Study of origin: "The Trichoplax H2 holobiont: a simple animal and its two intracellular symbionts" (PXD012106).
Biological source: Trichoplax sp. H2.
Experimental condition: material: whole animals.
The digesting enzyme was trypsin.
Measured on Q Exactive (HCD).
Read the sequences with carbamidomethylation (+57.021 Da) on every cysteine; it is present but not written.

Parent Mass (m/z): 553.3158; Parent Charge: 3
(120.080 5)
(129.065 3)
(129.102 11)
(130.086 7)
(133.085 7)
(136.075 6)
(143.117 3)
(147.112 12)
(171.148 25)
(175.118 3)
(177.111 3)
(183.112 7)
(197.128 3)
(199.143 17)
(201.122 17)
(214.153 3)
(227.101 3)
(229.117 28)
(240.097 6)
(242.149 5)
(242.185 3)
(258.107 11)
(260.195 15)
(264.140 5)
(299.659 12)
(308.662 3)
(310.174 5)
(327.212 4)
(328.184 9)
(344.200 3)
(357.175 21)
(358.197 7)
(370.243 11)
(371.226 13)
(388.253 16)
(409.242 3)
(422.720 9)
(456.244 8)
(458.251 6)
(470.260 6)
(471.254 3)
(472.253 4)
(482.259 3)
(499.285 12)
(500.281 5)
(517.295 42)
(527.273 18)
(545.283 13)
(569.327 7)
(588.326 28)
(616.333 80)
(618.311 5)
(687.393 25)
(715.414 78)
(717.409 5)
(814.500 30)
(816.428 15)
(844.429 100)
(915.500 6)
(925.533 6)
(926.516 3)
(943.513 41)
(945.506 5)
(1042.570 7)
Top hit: RGIMSAVEVVVEQLK (prob. 0.99)
Theoretical neutral mass: 1656.9233 Da
Cleavages seen: 12 of 14
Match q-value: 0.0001
Order not shown by the fragments: R1-I3
Annotation:
y1-H2O: 129.10
y1-NH3: 130.09
y1: 147.11
internal-VV-CO: 171.15
internal-VV: 199.14
internal-VE-CO: 201.12
internal-QL-CO: 214.15
internal-VE: 229.12
internal-EQ-H2O: 240.10
internal-QL: 242.15
y2-H2O: 242.19
internal-EQ: 258.11
y2: 260.20
b5-H2O^2+: 264.14
b6-H2O^2+: 299.66
b6^2+: 308.66
internal-VEV-H2O: 310.17
b3: 327.21
internal-VEV: 328.18
internal-VEQ: 357.18
b7^2+: 358.20
y3-H2O: 370.24
y3-NH3: 371.23
y3: 388.25
b8^2+: 422.72
internal-VVEQ: 456.24
b4: 458.25
internal-VEQL: 470.26
b9^2+: 472.25
y4-H2O: 499.29
y4: 517.30
b5-H2O: 527.27
b5: 545.28
y7: 814.50
b8: 844.43
y8-H2O: 925.53
y8-NH3: 926.52
b10: 1042.57